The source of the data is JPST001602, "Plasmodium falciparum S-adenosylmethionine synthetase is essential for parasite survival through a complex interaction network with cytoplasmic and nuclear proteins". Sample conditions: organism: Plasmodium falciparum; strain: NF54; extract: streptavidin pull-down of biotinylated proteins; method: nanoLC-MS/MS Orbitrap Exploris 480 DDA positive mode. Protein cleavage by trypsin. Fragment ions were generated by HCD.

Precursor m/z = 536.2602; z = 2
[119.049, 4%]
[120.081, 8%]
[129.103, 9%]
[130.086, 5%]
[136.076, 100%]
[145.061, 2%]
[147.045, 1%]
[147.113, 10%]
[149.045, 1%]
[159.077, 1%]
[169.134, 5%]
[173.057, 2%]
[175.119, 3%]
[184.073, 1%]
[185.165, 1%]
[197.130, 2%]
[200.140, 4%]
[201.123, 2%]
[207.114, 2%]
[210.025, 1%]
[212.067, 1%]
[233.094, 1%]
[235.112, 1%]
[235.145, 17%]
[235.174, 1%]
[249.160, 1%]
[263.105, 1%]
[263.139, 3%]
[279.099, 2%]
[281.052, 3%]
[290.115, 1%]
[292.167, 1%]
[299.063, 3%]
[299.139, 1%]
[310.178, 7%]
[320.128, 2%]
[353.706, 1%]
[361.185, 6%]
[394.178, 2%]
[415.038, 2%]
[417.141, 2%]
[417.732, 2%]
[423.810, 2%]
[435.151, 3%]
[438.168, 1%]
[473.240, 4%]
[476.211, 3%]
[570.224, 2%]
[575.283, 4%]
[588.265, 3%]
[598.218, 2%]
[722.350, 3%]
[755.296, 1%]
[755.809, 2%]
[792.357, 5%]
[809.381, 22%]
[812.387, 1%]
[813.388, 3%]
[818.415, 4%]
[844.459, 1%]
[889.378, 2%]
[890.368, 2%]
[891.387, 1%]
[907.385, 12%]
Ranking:
1. YVSFVDGER [99%]
Molecular formula: C48H70N12O16; Monoisotopic mass: 1070.5033 Da; Error: +2.4 ppm
Fragment assignments: 120.081 -> immonium F, 136.076 -> immonium Y, 145.061 -> internal DG-CO, 173.057 -> internal DG, 175.119 -> y1, 235.145 -> a2, 263.139 -> b2, 361.185 -> y3, 476.211 -> y4, 575.283 -> y5, 722.350 -> y6, 792.357 -> y7-NH3, 809.381 -> y7